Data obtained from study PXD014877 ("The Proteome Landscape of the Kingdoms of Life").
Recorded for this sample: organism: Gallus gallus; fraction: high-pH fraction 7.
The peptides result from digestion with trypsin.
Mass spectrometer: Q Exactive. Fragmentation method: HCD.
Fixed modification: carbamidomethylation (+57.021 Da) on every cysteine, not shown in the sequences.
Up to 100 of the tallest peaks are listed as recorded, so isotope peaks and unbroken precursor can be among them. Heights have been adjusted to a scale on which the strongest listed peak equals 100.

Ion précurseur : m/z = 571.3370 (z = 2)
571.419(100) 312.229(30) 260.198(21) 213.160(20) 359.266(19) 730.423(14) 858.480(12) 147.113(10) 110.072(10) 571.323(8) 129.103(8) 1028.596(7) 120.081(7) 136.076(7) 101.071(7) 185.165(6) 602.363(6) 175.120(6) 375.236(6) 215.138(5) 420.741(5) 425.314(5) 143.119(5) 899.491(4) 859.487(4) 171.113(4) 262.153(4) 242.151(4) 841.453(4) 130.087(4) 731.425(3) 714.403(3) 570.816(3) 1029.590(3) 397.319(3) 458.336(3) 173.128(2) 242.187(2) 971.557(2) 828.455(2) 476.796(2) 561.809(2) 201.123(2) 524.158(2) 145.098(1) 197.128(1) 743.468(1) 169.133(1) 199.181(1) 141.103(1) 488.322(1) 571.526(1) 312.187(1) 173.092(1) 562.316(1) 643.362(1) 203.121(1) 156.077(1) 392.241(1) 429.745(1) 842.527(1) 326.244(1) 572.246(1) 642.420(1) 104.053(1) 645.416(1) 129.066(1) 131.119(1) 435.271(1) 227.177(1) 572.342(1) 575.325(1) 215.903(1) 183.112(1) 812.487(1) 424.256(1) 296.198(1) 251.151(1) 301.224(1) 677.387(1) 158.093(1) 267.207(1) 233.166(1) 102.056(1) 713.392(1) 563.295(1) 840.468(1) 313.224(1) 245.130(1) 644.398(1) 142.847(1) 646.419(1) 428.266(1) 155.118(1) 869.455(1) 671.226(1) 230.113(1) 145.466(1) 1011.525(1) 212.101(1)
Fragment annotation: [(175.120, "y1 +R"), (262.153, "y2 +S"), (375.236, "y3 +L"), (488.322, "y4 +I"), (602.363, "y5 +N"), (730.423, "y6 +Q"), (858.480, "y7 +Q"), (429.745, "y7(2+)"), (971.557, "y8 +I"), (1028.596, "y9 +G"), (171.113, "b2 +IG"), (158.093, "y1-NH3"), (245.130, "y2-NH3"), (713.392, "y6-NH3"), (840.468, "y7-H2O"), (841.453, "y7-NH3"), (420.741, "y7-H2O(2+)"), (143.119, "a2"), (101.071, "Q immonium"), (731.425, "y6 13C"), (859.487, "y7 13C"), (1029.590, "y9 13C")]
Ranking:
1. IGIQQNILSR (99%)
Mods: none
Share of listed intensity explained: 22%
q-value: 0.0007
Precursor neutral mass: 1140.659 Da